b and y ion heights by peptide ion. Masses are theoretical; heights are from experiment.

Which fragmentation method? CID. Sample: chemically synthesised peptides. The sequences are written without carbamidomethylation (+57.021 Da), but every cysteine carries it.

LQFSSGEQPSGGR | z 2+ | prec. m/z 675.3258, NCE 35
232.140	1	y2
242.150	23	b2
289.162	4	y3
376.194	2	y4
389.218	16	b3
437.704	1	y9 2+
473.247	96	y5
476.250	6	b4
481.220	1	y10 2+
554.755	19	y11 2+
563.282	5	b5
601.305	25	y6
618.784	8	y12 2+
620.304	5	b6
730.348	10	y7
749.346	12	b7
787.369	35	y8
874.401	29	y9
877.405	47	b8
961.433	39	y10
974.458	2	b9
1061.490	4	b10
1108.502	100	y11
1118.511	2	b11
1175.533	2	b12
1236.560	1	y12

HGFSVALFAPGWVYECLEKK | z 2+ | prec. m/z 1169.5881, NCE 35
342.156	2	b3
404.250	1	y3
429.188	2	b4
514.272	1	b10 2+
517.334	1	y4
528.257	6	b5
599.294	9	b6
635.822	1	b12 2+
656.324	1	y10 2+
677.365	7	y5
685.356	2	b13 2+
712.378	18	b7
806.408	4	y6
813.903	2	y13 2+
831.409	7	b15 2+
859.446	36	b8
905.963	1	y15 2+
911.424	1	b16 2+
930.483	75	b9
967.967	1	b17 2+
969.471	11	y7
999.014	4	y17 2+
1027.536	2	b10
1032.488	1	b18 2+
1068.539	6	y8
1084.557	5	b11
1096.535	3	b19 2+
1101.059	12	y19 2+
1254.619	4	y9
1270.637	5	b12
1311.640	6	y10
1369.705	9	b13
1408.693	100	y11
1479.730	42	y12
1532.769	4	b14
1626.798	27	y13
1661.811	5	b15
1739.883	11	y14
1810.920	11	y15
1821.842	1	b16
1909.988	2	y16
1934.926	2	b17
1997.020	2	y17

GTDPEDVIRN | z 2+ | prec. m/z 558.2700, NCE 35
159.076	1	b2
274.103	5	b3
289.162	22	y2
371.156	1	b4
373.196	1	y6 2+
402.246	25	y3
421.722	100	y7 2+
479.235	36	y8 2+
492.243	19	b9 2+
500.199	4	b5
501.314	12	y4
529.759	3	y9 2+
615.226	6	b6
616.341	11	y5
714.294	18	b7
745.384	5	y6
827.378	23	b8
842.437	45	y7
957.464	12	y8
983.479	20	b9

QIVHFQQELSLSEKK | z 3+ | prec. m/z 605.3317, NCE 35
242.150	6	b2
246.145	5	y4 2+
275.208	24	y2
313.176	6	b5 2+
341.218	28	b3
346.203	14	y6 2+
377.206	4	b6 2+
402.745	17	y7 2+
404.250	9	y3
441.235	9	b7 2+
478.277	6	b4
491.282	25	y4
531.295	18	y9 2+
562.298	23	b9 2+
595.325	16	y10 2+
604.366	2	y5
625.346	3	b5
662.356	6	b11 2+
668.859	14	y11 2+
691.398	32	y6
737.388	34	y12 2+
753.404	14	b6
770.394	22	b13 2+
786.923	47	y13 2+
804.483	25	y7
834.441	33	b14 2+
843.465	100	y14 2+
881.463	4	b7
933.525	13	y8
1010.505	2	b8
1061.584	6	y9
1123.589	2	b9
1210.621	1	b10
1410.738	1	b12
1539.780	1	b13

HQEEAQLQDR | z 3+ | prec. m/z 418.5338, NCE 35
175.119	34	y1
198.087	1	b3 2+
209.606	5	y3 2+
262.609	6	b4 2+
266.125	34	b2
266.148	34	y4 2+
290.146	22	y2
298.127	45	b5 2+
330.177	31	y5 2+
362.156	74	b6 2+
365.696	6	y6 2+
395.167	7	b3
418.204	1	y3
418.698	1	b7 2+
430.217	1	y7 2+
482.728	10	b8 2+
524.210	43	b4
531.289	100	y4
540.241	1	b9 2+
558.768	1	y9 2+
595.247	47	b5
659.347	14	y5
723.306	57	b6
730.384	1	y6
836.390	2	b7

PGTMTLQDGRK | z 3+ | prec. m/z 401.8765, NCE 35
147.113	4	y1
155.081	4	b2
180.621	10	y3 2+
238.135	6	y4 2+
256.129	5	b3
302.164	9	y5 2+
303.214	2	y2
358.706	19	y6 2+
360.235	14	y3
387.170	13	b4
409.230	5	y7 2+
475.262	39	y4
488.217	20	b5
525.274	24	y9 2+
529.258	7	b10 2+
553.785	100	y10 2+
601.301	5	b6
603.321	41	y5
716.405	1	y6
729.360	1	b7
817.453	1	y7
844.387	3	b8

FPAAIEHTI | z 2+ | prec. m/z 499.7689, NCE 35
233.150	10	y2
245.128	25	b2
250.129	1	y4 2+
306.671	1	y5 2+
316.166	14	b3
342.190	1	y6 2+
370.208	8	y3
377.708	3	y7 2+
383.698	9	b7 2+
387.203	19	b4
426.235	100	y8 2+
434.222	69	b8 2+
499.251	1	y4
500.287	1	b5
612.335	24	y5
629.329	4	b6
683.372	24	y6
754.409	49	y7
766.388	18	b7
851.462	9	y8
867.436	4	b8

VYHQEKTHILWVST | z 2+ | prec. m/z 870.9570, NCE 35
263.139	1	b2
306.166	1	y3
400.198	3	b3
428.240	1	y7 2+
492.245	2	y4
512.254	1	b8 2+
528.257	3	b4
568.796	2	b9 2+
605.329	2	y5
607.332	1	y10 2+
625.338	5	b10 2+
657.299	4	b5
671.362	1	y11 2+
718.378	39	b11 2+
718.413	39	y6
739.891	7	y12 2+
767.912	100	b12 2+
785.394	2	b6
811.428	30	b13 2+
821.423	2	y13 2+
855.472	2	y7
886.442	1	b7
956.520	1	y8
1023.501	2	b8
1084.615	2	y9
1136.585	10	b9
1213.658	2	y10
1249.669	14	b10
1341.716	2	y11
1435.748	1	b11
1478.775	1	y12
1534.817	1	b12

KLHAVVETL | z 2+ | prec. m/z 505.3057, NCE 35
233.150	23	y2
242.186	3	b2
275.179	1	b5 2+
324.713	2	b6 2+
362.192	7	y3
379.245	11	b3
389.235	8	b7 2+
439.758	100	b8 2+
441.258	1	y8 2+
450.282	6	b4
461.261	12	y4
549.351	30	b5
560.329	3	y5
631.366	8	y6
648.419	25	b6
768.425	5	y7
777.462	31	b7
878.509	9	b8
881.509	1	y8

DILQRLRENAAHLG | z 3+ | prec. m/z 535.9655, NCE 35
189.123	6	y2
199.113	1	y4 2+
229.118	2	b2
326.182	4	y3
342.202	1	b3
356.175	1	y7 2+
370.227	1	b6 2+
397.219	1	y4
434.225	14	y8 2+
448.277	14	b7 2+
468.257	1	y5
470.261	5	b4
512.799	4	b8 2+
569.820	1	b9 2+
582.299	1	y6
605.339	4	b10 2+
626.362	9	b5
632.847	2	y11 2+
640.857	86	b11 2+
689.389	4	y12 2+
709.387	100	b12 2+
711.342	2	y7
739.446	1	b6
867.443	1	y8
895.547	58	b7
1209.670	1	b10
1264.687	1	y11
1280.707	1	b11

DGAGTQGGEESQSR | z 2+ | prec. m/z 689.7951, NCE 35
244.093	5	b3
262.151	6	y2
301.114	3	b4
390.210	100	y3
402.162	2	b5
425.188	1	y8 2+
477.242	14	y4
489.218	6	y9 2+
530.221	10	b6
539.742	5	y10 2+
568.252	7	y11 2+
587.242	8	b7
603.771	8	y12 2+
606.284	20	y5
735.327	6	y6
773.306	8	b9
792.348	15	y7
849.370	48	y8
902.349	7	b10
977.428	13	y9
1078.476	4	y10
1117.439	1	b12
1135.497	5	y11